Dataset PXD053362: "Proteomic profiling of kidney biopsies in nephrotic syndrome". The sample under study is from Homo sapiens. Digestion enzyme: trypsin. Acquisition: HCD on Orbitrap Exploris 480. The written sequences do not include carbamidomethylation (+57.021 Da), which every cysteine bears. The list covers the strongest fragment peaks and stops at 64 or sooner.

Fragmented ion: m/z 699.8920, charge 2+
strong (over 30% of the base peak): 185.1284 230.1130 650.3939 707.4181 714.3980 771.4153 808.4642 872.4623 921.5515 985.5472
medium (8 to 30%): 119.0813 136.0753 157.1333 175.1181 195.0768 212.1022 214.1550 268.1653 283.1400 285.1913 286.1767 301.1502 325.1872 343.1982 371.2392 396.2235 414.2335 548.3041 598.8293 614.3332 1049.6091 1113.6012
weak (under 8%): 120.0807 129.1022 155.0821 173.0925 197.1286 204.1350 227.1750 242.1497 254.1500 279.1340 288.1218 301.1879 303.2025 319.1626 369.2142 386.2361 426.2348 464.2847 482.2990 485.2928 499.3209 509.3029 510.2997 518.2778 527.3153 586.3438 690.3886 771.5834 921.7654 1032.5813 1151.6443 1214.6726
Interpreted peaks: 175.1181 -> y1 +R, 371.2392 -> y3 +PV, 518.2778 -> y4 +M(+15.99), 714.3980 -> y6 +PV, 771.4153 -> y7 +G, 872.4623 -> y8 +T, 985.5472 -> y9 +L, 1113.6012 -> y10 +Q, 185.1284 -> b2 +LA, 286.1767 -> b3 +T, 414.2335 -> b4 +Q, 527.3153 -> b5 +L, 650.3939 -> y6-CH4SO, 707.4181 -> y7-CH4SO, 808.4642 -> y8-CH4SO, 921.5515 -> y9-CH4SO, 1049.6091 -> y10-CH4SO, 548.3041 -> y10-H2O^2, 598.8293 -> y11-H2O^2, 268.1653 -> b3-H2O, 396.2235 -> b4-H2O, 509.3029 -> b5-H2O, 157.1333 -> a2, 386.2361 -> a4, 499.3209 -> a5, 155.0821 -> internal GP, 173.0925 -> internal AT, 197.1286 -> internal PV, 212.1022 -> internal TQ-H2O, 214.1550 -> internal QL-CO, 230.1130 -> internal TQ, 242.1497 -> internal QL, 254.1500 -> internal GPV, 283.1400 -> internal ATQ-H2O, 301.1502 -> internal ATQ, 325.1872 -> internal TQL-H2O, 343.1982 -> internal TQL, 369.2142 -> internal LTGP
Proposed peptide: LATQLTGPVM(+15.99)PVR [0.99]
Mods: oxidation on M10; Formula: C61H107N17O18S; Calculated mass: 1397.7701 Da; Precursor error: -0.4 ppm; Share of listed intensity explained: 84%; Bonds covered: 9 of 12; Protein: Large ribosomal subunit protein eL13 (RPL13, P26373); Position in protein: 146-158; Neutral mass: 1397.769 Da